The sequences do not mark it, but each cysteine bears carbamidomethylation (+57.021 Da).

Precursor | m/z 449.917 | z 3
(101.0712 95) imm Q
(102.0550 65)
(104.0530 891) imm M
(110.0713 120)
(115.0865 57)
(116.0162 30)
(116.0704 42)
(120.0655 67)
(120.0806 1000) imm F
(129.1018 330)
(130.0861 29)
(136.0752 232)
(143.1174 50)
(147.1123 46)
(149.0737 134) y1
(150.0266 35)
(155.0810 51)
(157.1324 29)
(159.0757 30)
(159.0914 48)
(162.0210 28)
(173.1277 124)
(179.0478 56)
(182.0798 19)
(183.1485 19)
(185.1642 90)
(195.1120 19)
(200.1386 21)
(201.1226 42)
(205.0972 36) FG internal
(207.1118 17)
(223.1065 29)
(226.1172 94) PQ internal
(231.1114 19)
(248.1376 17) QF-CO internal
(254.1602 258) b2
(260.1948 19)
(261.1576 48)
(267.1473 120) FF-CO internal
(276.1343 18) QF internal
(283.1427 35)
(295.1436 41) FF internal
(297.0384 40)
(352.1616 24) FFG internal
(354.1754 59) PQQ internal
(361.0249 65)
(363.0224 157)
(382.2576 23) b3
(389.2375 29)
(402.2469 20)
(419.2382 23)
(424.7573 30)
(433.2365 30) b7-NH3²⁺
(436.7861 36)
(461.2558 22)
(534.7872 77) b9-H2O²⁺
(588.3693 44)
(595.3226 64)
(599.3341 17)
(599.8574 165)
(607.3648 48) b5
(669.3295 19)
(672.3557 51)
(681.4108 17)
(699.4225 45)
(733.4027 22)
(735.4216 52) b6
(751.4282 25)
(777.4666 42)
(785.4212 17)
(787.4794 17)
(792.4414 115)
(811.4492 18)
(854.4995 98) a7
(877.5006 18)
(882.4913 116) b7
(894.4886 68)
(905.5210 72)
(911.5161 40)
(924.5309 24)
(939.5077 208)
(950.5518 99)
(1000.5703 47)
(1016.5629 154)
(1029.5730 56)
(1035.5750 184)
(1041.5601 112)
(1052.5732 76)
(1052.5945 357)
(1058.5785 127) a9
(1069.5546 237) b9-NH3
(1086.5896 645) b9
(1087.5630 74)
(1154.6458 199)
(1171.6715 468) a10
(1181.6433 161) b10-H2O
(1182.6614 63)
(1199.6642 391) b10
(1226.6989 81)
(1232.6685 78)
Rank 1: RPKPQQFFGLM-[Amidated]
Estimated probability: 0.99
Molecular formula: C63H98N18O13S; Explained intensity: 52%; Cleavages seen: 7 of 10; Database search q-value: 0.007; Source protein: Protachykinin-1 (Tac1, P41539); Species: Mus musculus; Precursor neutral mass: 1346.729 Da; Residues whose order the peaks leave open: R1-P2, P4-Q5, F8-G9

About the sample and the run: Organism: Mus musculus. Experimental condition: extract: 80% acetonitrile supernatant, HLB solid phase extraction, reduced and alkylated peptides. Data were acquired on peptides that had not been treated with a protease. The instrument used was Q Exactive.